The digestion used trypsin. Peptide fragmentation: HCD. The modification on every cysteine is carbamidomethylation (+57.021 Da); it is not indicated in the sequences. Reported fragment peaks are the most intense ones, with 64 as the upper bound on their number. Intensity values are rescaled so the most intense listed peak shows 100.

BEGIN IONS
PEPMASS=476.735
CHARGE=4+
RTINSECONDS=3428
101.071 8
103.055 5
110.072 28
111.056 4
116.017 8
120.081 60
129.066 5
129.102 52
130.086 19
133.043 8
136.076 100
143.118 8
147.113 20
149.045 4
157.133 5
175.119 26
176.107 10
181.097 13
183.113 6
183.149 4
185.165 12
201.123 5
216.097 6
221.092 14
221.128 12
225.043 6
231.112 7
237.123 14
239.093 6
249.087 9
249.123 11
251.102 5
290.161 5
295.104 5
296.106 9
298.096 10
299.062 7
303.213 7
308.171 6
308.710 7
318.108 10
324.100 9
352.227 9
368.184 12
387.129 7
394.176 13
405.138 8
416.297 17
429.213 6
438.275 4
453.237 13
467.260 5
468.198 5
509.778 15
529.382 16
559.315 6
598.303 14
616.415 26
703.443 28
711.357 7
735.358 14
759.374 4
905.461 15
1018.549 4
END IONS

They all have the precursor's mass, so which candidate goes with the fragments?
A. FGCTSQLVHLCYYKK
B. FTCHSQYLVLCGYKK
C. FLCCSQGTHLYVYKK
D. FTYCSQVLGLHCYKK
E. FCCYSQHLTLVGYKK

D (FTYCSQVLGLHCYKK). Matching b and y ions: 2 for A, 3 for B, 2 for C, 11 for D and 2 for E.

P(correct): 99%
Interpreted peaks: 147.11 y1, 438.28 y3, 598.30 y4, 735.36 y5, 368.18 y5 2+, 905.46 y7, 453.24 y7 2+, 1018.55 y8, 509.78 y8 2+, 559.32 y9 2+, 249.12 b2, 129.10 y1-H2O, 130.09 y1-NH3, 231.11 b2-H2O, 394.18 b3-H2O, 221.13 a2, 216.10 internal SQ, 296.11 internal YC-CO, 298.10 internal HC, 308.17 internal GLH, 324.10 internal YC, 101.07 immonium Q, 110.07 immonium H, 120.08 immonium F, 133.04 immonium C(cam), 136.08 immonium Y